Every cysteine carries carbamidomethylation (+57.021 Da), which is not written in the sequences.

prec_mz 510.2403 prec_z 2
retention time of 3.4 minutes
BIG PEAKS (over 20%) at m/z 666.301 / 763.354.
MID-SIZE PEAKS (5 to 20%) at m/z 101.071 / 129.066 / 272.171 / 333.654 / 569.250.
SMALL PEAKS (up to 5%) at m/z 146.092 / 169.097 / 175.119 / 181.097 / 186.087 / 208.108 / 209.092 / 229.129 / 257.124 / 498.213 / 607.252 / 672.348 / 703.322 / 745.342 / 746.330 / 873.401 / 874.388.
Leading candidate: AGQPPAYCR, probability 99%
PTMs: only the fixed ones; Formula: C43H66N14O13S; Theoretical neutral mass: 1018.4654 Da; Error: +0.6 ppm; Explained intensity: 89%; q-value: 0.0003
Peak labels:
a2	101.071
b2	129.066
PA internal	169.097
y1	175.119
GQ internal	186.087
a3	229.129
b3	257.124
y5++	333.654
y3	498.213
y4	569.250
y5	666.301
y6-NH3	746.330
y6	763.354
y7-NH3	874.388

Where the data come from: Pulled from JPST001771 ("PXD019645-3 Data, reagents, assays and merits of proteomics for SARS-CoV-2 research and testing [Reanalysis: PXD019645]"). Sample details: material: cells. Enzyme: trypsin. Tandem mass spectra were obtained on Orbitrap Fusion Lumos.